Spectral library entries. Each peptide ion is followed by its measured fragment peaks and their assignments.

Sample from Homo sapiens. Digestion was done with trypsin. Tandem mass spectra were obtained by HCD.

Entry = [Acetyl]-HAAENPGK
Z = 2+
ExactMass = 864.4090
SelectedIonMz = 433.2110
110.071 , 1000 Imm-H
115.087 , 50
124.087 , 56
129.102 , 492 y1-H2O
130.086 , 230 y1-NH3
143.118 , 57
147.113 , 403 y1
152.082 , 699 a1
155.082 , 51 PG internal
155.093 , 87
158.093 , 130
171.113 , 81
175.119 , 389
180.077 , 104 b1
186.124 , 58 y2-H2O
187.144 , 86
204.134 , 255 y2
205.109 , 240
209.103 , 56
223.119 , 128 a2
226.119 , 55
233.104 , 332 b2-H2O
244.130 , 59
249.099 , 82
251.114 , 298 b2
262.140 , 462
266.125 , 159
283.177 , 60 y3-H2O
286.140 , 73
301.187 , 695 y3
304.140 , 108 b3-H2O
318.123 , 71
322.151 , 110 b3
333.177 , 268
335.150 , 221
336.648 , 179
398.204 , 50 y4-NH3
414.212 , 64
415.231 , 91 y4
424.207 , 245 precursor-H2O²⁺
451.193 , 165 b4
464.193 , 95
509.193 , 61
527.204 , 61
535.230 , 471
537.243 , 70 a5
537.325 , 59
544.273 , 55 y5
547.226 , 261 b5-H2O
549.245 , 104
565.237 , 605 b5
571.746 , 52
572.239 , 50
598.279 , 59 y6-NH3
608.261 , 60
615.310 , 301 y6
626.275 , 54
652.352 , 62
666.346 , 50
672.288 , 198
686.347 , 265 y7
713.359 , 73
719.310 , 66 b7
858.388 , 62
$$$$
ID confidence: almost certain

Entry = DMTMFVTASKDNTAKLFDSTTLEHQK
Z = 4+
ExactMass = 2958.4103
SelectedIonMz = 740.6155
110.073 , 69 Imm-H
120.082 , 156 Imm-F
129.104 , 237 y1-H2O
157.099 , 146
171.078 , 688
205.103 , 222 MT-CO internal
219.082 , 1000 a2
219.151 , 188 FV-CO internal
233.098 , 244 MT internal
247.077 , 501 b2
247.146 , 99 FV internal
251.124 , 114 MF-CO internal
257.163 , 55 y2-H2O
258.147 , 98 y2-NH3
266.127 , 49 HQ internal
275.174 , 107 y2
279.119 , 135 MF internal
302.120 , 83
330.115 , 344 b3-H2O
348.126 , 469 b3
348.189 , 50
380.166 , 215 TMF internal
385.157 , 58
412.234 , 233 y3
461.158 , 127 b4-H2O
479.167 , 58 b4
479.239 , 59 TMFV internal
541.278 , 160 y4
638.854 , 59
654.362 , 140 y5
659.842 , 68 y11²⁺
688.350 , 62
712.036 , 67 y19³⁺
723.890 , 54 y12²⁺
724.391 , 56 y12²⁺ M+1
736.114 , 75 precursor-H2O⁴⁺
736.365 , 109 precursor-NH3⁴⁺
745.721 , 305 y20³⁺
755.411 , 199 y6
773.074 , 56
778.744 , 279 y21³⁺
789.378 , 50
816.427 , 53
821.766 , 47
827.768 , 465 y22³⁺
856.456 , 112 y7
866.951 , 60 y15²⁺
871.446 , 227 y23³⁺
899.125 , 49
905.132 , 357 y24³⁺
917.476 , 76
924.469 , 97 y16²⁺
943.492 , 241 y8
988.513 , 49 y17²⁺
1030.555 , 52
1032.035 , 141 y18²⁺
1035.521 , 48
1058.522 , 250 y9
1067.555 , 122 y19²⁺
1118.079 , 244 y20²⁺
1167.607 , 99 y21²⁺
1205.592 , 283 y10
1241.155 , 81 y22²⁺
1318.676 , 146 y11
$$$$
ID confidence: almost certain

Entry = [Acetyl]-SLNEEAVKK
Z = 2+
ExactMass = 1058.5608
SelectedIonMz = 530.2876
102.055 , 158 a1
128.107 , 32
129.102 , 102 y1-H2O
129.702 , 20
130.086 , 55 y1-NH3
132.784 , 20
136.226 , 20
143.118 , 40
143.368 , 27
147.113 , 129 y1
155.976 , 19
169.134 , 50
173.128 , 334
193.877 , 19
197.128 , 338
201.124 , 97
215.139 , 953 a2
216.098 , 42 NE-CO internal
225.123 , 223 b2-H2O
243.134 , 158 b2
244.092 , 75 NE internal
275.208 , 175 y2
299.209 , 53 AVK internal
328.487 , 18
339.168 , 53 b3-H2O
357.180 , 36 b3
373.139 , 48 NEE internal
374.279 , 61 y3
396.973 , 25
403.723 , 20
409.227 , 52 y7²⁺
430.233 , 35
444.170 , 116 NEEA internal
445.314 , 81 y4
446.589 , 19
465.764 , 96 y8²⁺
486.223 , 36 b4
486.777 , 27
512.276 , 20
512.776 , 59
521.282 , 252 precursor-H2O²⁺
521.776 , 76 precursor-NH3²⁺
543.248 , 67
574.357 , 96 y5
598.371 , 31
615.259 , 26 b5
703.399 , 197 y6
704.415 , 33
745.423 , 34
758.340 , 21
783.680 , 19
799.453 , 50
800.417 , 143 y7-NH3
801.430 , 19
817.442 , 1000 y7
828.418 , 67
841.471 , 37
842.446 , 32
851.442 , 22
859.452 , 78
860.489 , 42
930.558 , 65
941.518 , 30
1045.641 , 20
$$$$
ID confidence: almost certain

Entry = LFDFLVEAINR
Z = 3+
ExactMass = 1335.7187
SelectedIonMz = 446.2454
102.055 , 198 Imm-E
112.087 , 56 Imm-R-NH3
120.081 , 1000 Imm-F
132.349 , 45
140.587 , 49
149.044 , 93
157.072 , 70
157.133 , 181
158.092 , 82 y1-NH3
167.055 , 93
175.119 , 439 y1
176.010 , 44
183.076 , 59 EA-H2O internal
201.087 , 71 EA internal
201.123 , 57
207.383 , 42
233.164 , 456 a2
235.107 , 265 FD-CO internal
242.123 , 48
255.108 , 91
261.160 , 405 b2
263.103 , 495 FD internal
272.135 , 380 y2-NH3
289.160 , 388 y2
290.244 , 51
301.228 , 85
321.805 , 45
342.017 , 99
359.028 , 294
359.161 , 54
360.029 , 686
361.027 , 150
376.186 , 918 b3
402.244 , 309 y3
410.168 , 316 FDF internal
444.245 , 89
473.283 , 857 y4
495.259 , 191 a4
514.522 , 55
523.251 , 85 b4
552.061 , 51
584.309 , 215 y5-H2O
602.324 , 921 y5
625.851 , 55
701.388 , 215 y6
802.922 , 52
$$$$
ID confidence: almost certain